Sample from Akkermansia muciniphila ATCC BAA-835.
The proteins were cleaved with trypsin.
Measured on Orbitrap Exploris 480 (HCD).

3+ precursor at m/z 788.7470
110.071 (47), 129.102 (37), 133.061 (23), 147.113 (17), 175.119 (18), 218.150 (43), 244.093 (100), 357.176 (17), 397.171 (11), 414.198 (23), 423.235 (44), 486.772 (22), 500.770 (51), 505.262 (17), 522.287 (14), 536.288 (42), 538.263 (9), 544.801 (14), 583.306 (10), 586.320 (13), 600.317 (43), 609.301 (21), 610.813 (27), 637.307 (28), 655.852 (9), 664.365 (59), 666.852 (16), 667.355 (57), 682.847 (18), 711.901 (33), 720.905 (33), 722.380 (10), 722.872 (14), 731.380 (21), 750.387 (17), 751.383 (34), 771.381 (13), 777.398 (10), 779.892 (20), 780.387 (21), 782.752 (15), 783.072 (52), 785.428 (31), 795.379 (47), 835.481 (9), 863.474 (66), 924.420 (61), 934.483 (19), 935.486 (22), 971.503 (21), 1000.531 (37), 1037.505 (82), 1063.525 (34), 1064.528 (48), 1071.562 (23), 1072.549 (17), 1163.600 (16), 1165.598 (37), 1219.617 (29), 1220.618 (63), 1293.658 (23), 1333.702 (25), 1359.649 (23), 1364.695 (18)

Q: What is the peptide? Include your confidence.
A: LHRDDLLHAQKLEWADTFR
Confidence in the match: near certain, 99%

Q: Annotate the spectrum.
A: {"110.071": "imm. H", "175.119": "y1", "423.235": "y3", "500.770": "b8++", "536.288": "b9++", "538.263": "y4", "583.306": "y9++", "600.317": "b10++", "609.301": "y5", "637.307": "b5", "655.852": "b11-NH3++", "664.365": "b11++", "682.847": "y11++", "711.901": "b12-H2O++", "720.905": "b12++", "750.387": "b6", "751.383": "y12++", "783.072": "prec-NH3+++", "785.428": "b13++", "795.379": "y6", "835.481": "a7", "863.474": "b7", "924.420": "y7", "971.503": "b16++", "1000.531": "b8", "1037.505": "y8", "1071.562": "b9", "1165.598": "y9", "1293.658": "y10", "1364.695": "y11"}

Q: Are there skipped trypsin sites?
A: Count: 2. Location: after R3 and K11.

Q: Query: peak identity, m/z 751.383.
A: Identity of m/z 751.383: y12++ - the last 12 residues (HAQKLEWADTFR), charge 2+.